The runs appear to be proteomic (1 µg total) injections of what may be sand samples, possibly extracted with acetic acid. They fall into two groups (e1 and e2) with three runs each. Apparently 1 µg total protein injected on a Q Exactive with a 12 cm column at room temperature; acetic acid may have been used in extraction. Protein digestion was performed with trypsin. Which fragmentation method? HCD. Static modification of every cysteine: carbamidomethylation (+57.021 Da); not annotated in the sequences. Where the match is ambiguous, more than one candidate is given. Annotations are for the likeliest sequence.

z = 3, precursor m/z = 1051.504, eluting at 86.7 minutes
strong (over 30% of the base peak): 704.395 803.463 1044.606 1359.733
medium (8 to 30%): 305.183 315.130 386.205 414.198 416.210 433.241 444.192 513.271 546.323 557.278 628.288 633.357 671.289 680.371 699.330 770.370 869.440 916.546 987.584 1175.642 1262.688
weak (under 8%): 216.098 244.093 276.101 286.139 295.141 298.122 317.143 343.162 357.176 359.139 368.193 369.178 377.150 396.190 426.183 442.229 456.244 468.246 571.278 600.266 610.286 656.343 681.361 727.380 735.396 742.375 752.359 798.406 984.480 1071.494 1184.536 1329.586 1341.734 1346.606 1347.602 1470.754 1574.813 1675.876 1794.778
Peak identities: 1359.733 is y14+ | 803.463 is y8+ | 704.395 is y7+ | 1044.606 is y11+ | 633.357 is y6+ | 916.546 is y9+ | 770.370 is b9+ | 680.371 is y14++ | 414.198 is b5+ | 315.130 is b4+ | 699.330 is b8+ | 557.278 is int. PSMGAI | 433.241 is y4+ | 444.192 is int. QPSM | 305.183 is y3+ | 869.440 is b10+ | 386.205 is a5+ | 987.584 is y10+ | 1175.642 is y12+ | 1262.688 is y13+ | 513.271 is b6+ | 546.323 is y5+ | 628.288 is b7+ | 416.210 is y4-NH3+ | 735.396 is y15-H2O++ | 343.162 is int. GADV | 396.190 is b5-H2O+ | 1341.734 is y14-H2O+ | 1574.813 is y16+ | 357.176 is int. VDAA | 1470.754 is y15-NH3+ | 1071.494 is b12+ | 216.098 is int. SQ | 752.359 is b9-H2O+ | 1675.876 is y17+ | 1347.602 is b15+ isotope | 286.139 is int. ADV | 610.286 is b7-H2O+ | 244.093 is int. GAD | 742.375 is a9+ | 276.101 is int. MSG | 1184.536 is b13-H2O+ | 377.150 is int. SGMT | 317.143 is int. TSQ | 1346.606 is b15+
Proposed peptides: {"AGADVVDAAVDSMSGMTSQPSMGAIVASLQGTK": "99%"}
Modifications: none | Formula: C129H218N36O49S3 | Bond coverage: 23 of 32 | Stretches of unproven order: A1-D4, D11-S12, M13-G15, S18-Q19, G31-K33